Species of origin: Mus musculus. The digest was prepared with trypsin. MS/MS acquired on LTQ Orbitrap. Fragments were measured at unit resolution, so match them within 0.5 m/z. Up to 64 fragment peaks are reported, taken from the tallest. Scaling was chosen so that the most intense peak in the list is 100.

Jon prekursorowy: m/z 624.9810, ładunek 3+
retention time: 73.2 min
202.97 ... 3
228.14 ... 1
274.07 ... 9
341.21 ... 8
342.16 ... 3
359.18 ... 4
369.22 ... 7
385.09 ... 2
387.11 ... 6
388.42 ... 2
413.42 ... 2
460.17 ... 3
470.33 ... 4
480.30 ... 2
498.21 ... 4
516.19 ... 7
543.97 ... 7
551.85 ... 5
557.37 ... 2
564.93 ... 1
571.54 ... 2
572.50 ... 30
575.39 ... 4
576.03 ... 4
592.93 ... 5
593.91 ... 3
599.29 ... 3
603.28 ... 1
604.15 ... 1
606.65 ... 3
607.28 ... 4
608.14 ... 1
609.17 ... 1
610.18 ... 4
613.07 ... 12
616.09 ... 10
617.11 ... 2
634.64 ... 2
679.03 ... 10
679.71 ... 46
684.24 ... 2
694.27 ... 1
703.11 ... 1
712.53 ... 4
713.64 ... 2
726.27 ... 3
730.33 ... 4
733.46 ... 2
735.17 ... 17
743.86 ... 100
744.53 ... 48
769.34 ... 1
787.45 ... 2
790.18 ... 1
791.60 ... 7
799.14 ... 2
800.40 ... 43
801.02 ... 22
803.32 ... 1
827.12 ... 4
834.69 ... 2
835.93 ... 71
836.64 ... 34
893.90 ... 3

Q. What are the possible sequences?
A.
1. SDALETLGFLNHYQMK[Label:13C(6)] - firm, 99%

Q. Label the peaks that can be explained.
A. y4 at 575.39, y8++ at 543.97, y9++ at 572.50, y11++ at 679.71, y12++ at 743.86, y13++ at 800.40, y14++ at 835.93, b2 at 202.97, b3 at 274.07, b4 at 387.11, b5 at 516.19, b7 at 730.33, b4-H2O at 369.22, b5-H2O at 498.21, b6-H2O at 599.29, a4 at 359.18, y12-H2O++ or y12-NH3++ at 735.17

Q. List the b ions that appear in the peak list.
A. b2, b3, b4, b5 and b7.

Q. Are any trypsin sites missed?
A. Missed cleavages: none.

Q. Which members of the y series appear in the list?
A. y4, y8, y9, y11, y12, y13 and y14.